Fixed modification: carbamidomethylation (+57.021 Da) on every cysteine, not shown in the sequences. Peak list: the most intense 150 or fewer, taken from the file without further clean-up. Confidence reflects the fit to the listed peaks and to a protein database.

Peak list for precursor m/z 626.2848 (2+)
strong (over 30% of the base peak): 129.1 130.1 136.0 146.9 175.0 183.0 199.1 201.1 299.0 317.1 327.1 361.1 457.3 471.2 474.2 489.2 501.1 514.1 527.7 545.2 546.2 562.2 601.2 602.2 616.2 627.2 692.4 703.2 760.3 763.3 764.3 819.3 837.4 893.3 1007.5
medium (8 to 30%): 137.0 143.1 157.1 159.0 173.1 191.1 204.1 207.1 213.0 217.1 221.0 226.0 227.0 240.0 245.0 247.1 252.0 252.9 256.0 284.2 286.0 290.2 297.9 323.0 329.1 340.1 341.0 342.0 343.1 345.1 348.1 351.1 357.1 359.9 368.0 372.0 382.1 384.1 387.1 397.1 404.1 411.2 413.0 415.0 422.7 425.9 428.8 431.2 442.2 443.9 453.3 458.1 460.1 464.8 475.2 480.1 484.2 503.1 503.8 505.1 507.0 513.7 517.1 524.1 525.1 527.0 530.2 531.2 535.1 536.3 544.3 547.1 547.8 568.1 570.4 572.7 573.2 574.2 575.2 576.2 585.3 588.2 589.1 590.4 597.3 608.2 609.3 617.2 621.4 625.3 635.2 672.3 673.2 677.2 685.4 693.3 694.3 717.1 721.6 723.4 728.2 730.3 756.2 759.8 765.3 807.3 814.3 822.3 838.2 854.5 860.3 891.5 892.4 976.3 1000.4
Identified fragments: {"157.1": "y(1)-H2O", "159.0": "imm W", "175.0": "y(1)", "217.1": "a(2)", "245.0": "b(2)", "342.0": "b(3)-H2O", "361.1": "y(2)", "474.2": "y(3)", "489.2": "b(4)", "545.2": "y(4)", "692.4": "y(5)", "693.3": "y(5)+i", "763.3": "y(6)", "892.4": "y(7)", "1007.5": "y(8)"}
Rank 1: EDDEAFAIWR
Match probability: 99%
Monoisotopic mass: 1250.5568 Da
Precursor error: -1.4 ppm
Backbone bonds with an ion: 8 of 9
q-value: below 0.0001
From protein: Alanine--tRNA ligase (alaS, Q10VG8)
Residues: 131-140
Protein's organism: Trichodesmium erythraeum
Precursor neutral mass: 1250.555 Da
Order not fixed by the main ion series: E1-D2

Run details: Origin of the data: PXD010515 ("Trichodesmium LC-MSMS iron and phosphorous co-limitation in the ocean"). Biological source: Trichodesmium erythraeum IMS101. Sample details: strain: IMS101. Proteins were cut into peptides with trypsin. The mass spectrometer was Orbitrap Fusion. Low-resolution MS/MS; allow 0.5 m/z on fragment masses.